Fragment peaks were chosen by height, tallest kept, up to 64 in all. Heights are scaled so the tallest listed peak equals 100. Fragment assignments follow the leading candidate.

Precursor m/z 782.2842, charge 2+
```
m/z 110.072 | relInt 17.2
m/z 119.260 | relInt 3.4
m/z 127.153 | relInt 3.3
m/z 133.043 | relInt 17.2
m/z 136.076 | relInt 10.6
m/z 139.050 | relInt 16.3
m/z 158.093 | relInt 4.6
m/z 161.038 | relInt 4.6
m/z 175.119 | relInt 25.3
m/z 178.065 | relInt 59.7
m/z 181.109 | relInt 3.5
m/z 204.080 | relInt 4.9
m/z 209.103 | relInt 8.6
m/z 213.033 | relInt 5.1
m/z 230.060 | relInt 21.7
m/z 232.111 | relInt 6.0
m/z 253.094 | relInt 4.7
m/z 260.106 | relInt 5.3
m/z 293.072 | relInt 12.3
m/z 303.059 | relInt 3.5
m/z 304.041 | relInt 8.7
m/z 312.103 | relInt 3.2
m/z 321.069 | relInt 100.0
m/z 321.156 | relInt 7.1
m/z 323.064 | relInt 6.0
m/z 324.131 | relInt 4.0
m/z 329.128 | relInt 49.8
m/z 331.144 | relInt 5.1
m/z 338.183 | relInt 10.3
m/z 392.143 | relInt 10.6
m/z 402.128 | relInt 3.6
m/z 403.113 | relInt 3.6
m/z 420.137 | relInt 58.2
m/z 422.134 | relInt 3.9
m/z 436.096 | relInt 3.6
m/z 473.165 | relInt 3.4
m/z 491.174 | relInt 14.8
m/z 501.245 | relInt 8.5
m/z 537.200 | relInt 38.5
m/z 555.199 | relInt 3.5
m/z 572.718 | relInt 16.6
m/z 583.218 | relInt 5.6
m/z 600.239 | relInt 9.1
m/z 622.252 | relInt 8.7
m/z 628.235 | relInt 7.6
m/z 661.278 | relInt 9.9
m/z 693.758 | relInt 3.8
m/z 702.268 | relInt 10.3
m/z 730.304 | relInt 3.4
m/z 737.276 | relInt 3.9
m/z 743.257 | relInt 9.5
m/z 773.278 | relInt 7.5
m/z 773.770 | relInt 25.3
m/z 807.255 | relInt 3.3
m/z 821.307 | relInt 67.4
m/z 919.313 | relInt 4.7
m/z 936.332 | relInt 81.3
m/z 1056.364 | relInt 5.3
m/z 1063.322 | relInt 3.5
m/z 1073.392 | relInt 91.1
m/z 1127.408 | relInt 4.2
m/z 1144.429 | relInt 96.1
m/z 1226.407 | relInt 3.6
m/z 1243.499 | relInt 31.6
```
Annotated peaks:
175.119 → y1 +R
338.183 → y2 +Y
501.245 → y3 +Y
661.278 → y4 +C[Carbamidomethyl]
821.307 → y5 +C[Carbamidomethyl]
936.332 → y6 +D
1073.392 → y7 +H
537.200 → y7++
1144.429 → y8 +A
572.718 → y8++
1243.499 → y9 +V
622.252 → y9++
702.268 → y10++ +C[Carbamidomethyl]
321.069 → b2 +C[Carbamidomethyl]C[Carbamidomethyl]
420.137 → b3 +V
491.174 → b4 +A
628.235 → b5 +H
743.257 → b6 +D
1063.322 → b8 +C[Carbamidomethyl]C[Carbamidomethyl]
158.093 → y1-NH3
321.156 → y2-NH3
919.313 → y6-NH3
1056.364 → y7-NH3
1127.408 → y8-NH3
693.758 → y10-NH3++
303.059 → b2-H2O
402.128 → b3-H2O
473.165 → b4-H2O
133.043 → a1
293.072 → a2
392.143 → a3
600.239 → a5
773.278 → precursor-H2O++
773.770 → precursor-NH3++
181.109 → AH-CO internal
209.103 → AH internal
232.111 → C[Carbamidomethyl]V-CO internal
253.094 → HD internal
260.106 → C[Carbamidomethyl]V internal
324.131 → AHD internal
331.144 → C[Carbamidomethyl]VA internal
436.096 → DC[Carbamidomethyl]C[Carbamidomethyl] internal
110.072 → immonium H
136.076 → immonium Y
ID: C[Carbamidomethyl]C[Carbamidomethyl]VAHDC[Carbamidomethyl]C[Carbamidomethyl]YYR
Chance of being right: 99%
Elemental formula: C62H90N20O20S4; Precursor error: +1.0 ppm; Intensity explained: 80%; Bond coverage: 10 of 10; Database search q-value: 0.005; Protein: Phospholipase A2 (PLA2G2A, A0A9L0RFD9); Position in protein: 159-169; Neutral mass: 1562.554 Da; Residues whose order the peaks leave open: none

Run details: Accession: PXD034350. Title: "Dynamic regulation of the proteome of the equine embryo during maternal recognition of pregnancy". Sample: Equus caballus. Sample conditions: material: embryo (conceptus). The protease here was trypsin. Acquired on Q Exactive HF with HCD.